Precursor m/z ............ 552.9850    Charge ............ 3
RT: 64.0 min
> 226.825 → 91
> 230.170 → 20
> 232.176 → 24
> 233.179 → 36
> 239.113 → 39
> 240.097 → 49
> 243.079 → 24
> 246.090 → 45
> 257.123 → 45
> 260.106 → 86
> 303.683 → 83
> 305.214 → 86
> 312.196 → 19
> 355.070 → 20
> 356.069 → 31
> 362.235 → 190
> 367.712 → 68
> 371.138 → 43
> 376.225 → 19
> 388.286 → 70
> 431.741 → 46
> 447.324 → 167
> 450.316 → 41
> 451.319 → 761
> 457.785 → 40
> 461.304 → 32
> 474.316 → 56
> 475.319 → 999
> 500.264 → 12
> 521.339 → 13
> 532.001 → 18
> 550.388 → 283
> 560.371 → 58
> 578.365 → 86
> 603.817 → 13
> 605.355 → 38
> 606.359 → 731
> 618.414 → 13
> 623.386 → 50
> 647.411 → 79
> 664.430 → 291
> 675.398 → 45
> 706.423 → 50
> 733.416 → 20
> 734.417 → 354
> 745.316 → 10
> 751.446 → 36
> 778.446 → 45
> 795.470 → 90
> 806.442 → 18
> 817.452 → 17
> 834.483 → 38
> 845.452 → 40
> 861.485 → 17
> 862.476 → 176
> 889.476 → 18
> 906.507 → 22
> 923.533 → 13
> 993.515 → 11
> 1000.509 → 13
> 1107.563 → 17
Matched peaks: 475.319 [b2]; 451.319 [y1]; 606.359 [b3]; 734.417 [b4]; 664.430 [y3]; 550.388 [y2]; 362.235 [b1]; 862.476 [b5]; 447.324 [a2]; 795.470 [y4]; 578.365 [a3]; 260.106 [internal-MQ]; 305.214 [intact tag]; 706.423 [a4]; 246.090 [internal-MN]; 778.446 [y4-17]; 257.123 [internal-QQ]; 845.452 [b5-17]; 834.483 [a5]; 906.507 [y5-17]; 1107.563 [b7]; 923.533 [y5]; 993.515 [b6]
Rank 1: [+304.2071]-GIMQQMNVK[+304.2071] 0.99
Modifications: a TMTpro tag on the N-terminus and a TMTpro tag on K9; Mass error: -1.0 ppm; Explained intensity: 78%; Bond coverage: 8 of 8; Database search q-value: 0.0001; Order taken from the database: none

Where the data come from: Proteolysis: trypsin. Note that the instrument was Orbitrap Fusion Lumos.